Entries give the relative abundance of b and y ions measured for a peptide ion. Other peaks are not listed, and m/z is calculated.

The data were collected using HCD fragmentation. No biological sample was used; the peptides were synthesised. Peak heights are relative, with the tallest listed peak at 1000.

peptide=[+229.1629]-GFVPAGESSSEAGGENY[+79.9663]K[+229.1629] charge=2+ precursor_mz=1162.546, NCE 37
287.19 200 b1
376.28 280 y1
434.26 1000 b2
533.33 830 b3
619.31 90 y2
630.38 50 b4
701.42 130 b5
733.35 120 y3
887.48 80 b7
919.41 90 y5
974.51 50 b8
976.43 150 y6
1047.47 130 y7
1176.51 60 y8
1277.62 60 b11
1350.58 50 y10
1437.61 50 y11
1791.76 80 y15

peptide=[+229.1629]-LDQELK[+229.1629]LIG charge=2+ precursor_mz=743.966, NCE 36
343.25 280 b1
458.28 870 b2
586.34 160 b3
593.37 980 b6^2
649.91 1000 b7^2
659.47 300 y4
706.45 580 b8^2
715.38 460 b4
772.55 280 y5
828.47 320 b5
901.59 110 y6
1029.65 560 y7
1144.68 490 y8

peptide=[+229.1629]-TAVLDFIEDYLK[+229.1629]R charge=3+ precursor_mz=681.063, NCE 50
175.12 680 y1
266.69 20 y2^2
323.23 30 y3^2
331.22 570 b1
402.26 890 b2
404.77 130 y4^2
462.28 30 y5^2
501.32 740 b3
532.38 40 y2
614.41 190 b4
645.46 20 y3
729.43 1000 b5
808.52 130 y4
876.50 100 b6
923.55 20 y5
989.59 20 b7
1052.59 30 y6
1312.75 30 y8
1427.77 10 y9

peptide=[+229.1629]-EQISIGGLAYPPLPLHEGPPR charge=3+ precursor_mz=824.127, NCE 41
175.12 230 y1
272.17 40 y2
346.68 100 y6^2
359.21 160 b1
369.22 80 y3
403.22 30 y7^2
426.25 400 y4
451.75 160 y8^2
487.27 290 b2
508.29 30 y9^2
555.29 110 y5
556.81 60 y10^2
600.36 320 b3
605.34 220 y11^2
687.39 530 b4
692.35 140 y6
800.47 240 b5
805.43 80 y7
857.49 190 b6
902.48 630 y8
914.51 1000 b7
1015.57 100 y9
1027.60 320 b8
1098.64 280 b9
1112.62 460 y10
1209.67 490 y11
1261.70 50 b10
1372.74 70 y12

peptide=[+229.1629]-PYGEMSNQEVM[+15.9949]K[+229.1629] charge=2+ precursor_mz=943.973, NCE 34
376.28 1000 y1
490.29 750 b2
523.31 357 y2
547.31 322 b3
622.38 214 y3
676.35 964 b4
751.42 143 y4
807.39 571 b5
879.48 214 y5
894.42 357 b6
1008.47 286 b7
1080.56 107 y7
1136.52 250 b8
1211.60 71 y8
1265.57 536 b9
1364.64 393 b10

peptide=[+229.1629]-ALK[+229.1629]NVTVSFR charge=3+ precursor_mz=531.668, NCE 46
175.12 1000 y1
301.21 660 b1
322.19 120 y2
386.28 350 b3^2
409.22 160 y3
414.29 310 b2
443.30 870 b4^2
492.83 400 b5^2
508.29 140 y4
543.36 370 b6^2
592.89 50 b7^2
609.34 210 y5
636.41 50 b8^2
646.90 50 y9^2
708.40 130 y6
822.45 170 y7

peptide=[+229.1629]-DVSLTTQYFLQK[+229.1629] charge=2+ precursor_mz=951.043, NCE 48
345.20 1000 b1
376.28 160 y1
444.27 300 b2
504.33 80 y2
531.30 440 b3
617.42 50 y3
644.38 130 b4
745.43 80 b5
764.49 20 y4
846.48 30 b6
974.54 30 b7

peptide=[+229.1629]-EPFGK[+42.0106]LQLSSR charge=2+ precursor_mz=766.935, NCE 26
175.12 70 y1
262.15 20 y2
349.18 40 y3
359.21 1000 b1
415.73 60 b5^2
456.27 20 b2
462.27 30 y4
472.28 60 b6^2
536.31 30 b7^2
587.83 190 y10^2
590.33 40 y5
592.85 30 b8^2
603.33 50 b3
660.36 20 b4
703.41 50 y6
830.46 100 b5
873.52 20 y7
930.54 70 y8
943.55 60 b6
1071.60 60 b7
1077.61 20 y9
1174.66 700 y10
1184.69 30 b8
1271.72 10 b9

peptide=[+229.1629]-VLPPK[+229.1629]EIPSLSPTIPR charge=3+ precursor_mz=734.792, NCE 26
175.12 30 y1
272.17 70 y2
329.24 210 b1
442.32 300 b2
484.28 20 y9^2
497.35 60 b5^2
561.87 320 b6^2
583.36 40 y5
618.41 1000 b7^2
666.94 20 b8^2
710.45 40 b9^2
766.99 70 b10^2
783.47 20 y7
810.51 110 b11^2
832.50 50 y13^2
870.50 20 y8
881.03 580 y14^2
909.56 60 b13^2
937.57 260 y15^2
966.10 100 b14^2
967.56 460 y9
1080.64 60 y10
1209.68 20 y11
1235.81 10 b7

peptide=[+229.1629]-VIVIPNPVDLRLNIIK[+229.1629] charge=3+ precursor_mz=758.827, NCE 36
329.24 233 b1
376.28 144 y1
442.32 211 b2
489.36 89 y2
493.34 22 y6^2
541.39 344 b3
549.88 1000 y7^2
602.44 33 y3
607.40 22 y8^2
654.48 444 b4
705.46 56 y10^2
716.49 44 y4
723.46 44 b11^2
762.48 22 y11^2
811.00 489 y12^2
829.57 78 y5
865.57 89 b6
867.55 144 y13^2
893.56 22 b14^2
917.08 122 y14^2
950.10 22 b15^2
973.62 189 y15^2
1098.76 44 y7
1176.72 133 b9
1409.90 33 y10
1523.95 11 y11
1621.00 100 y12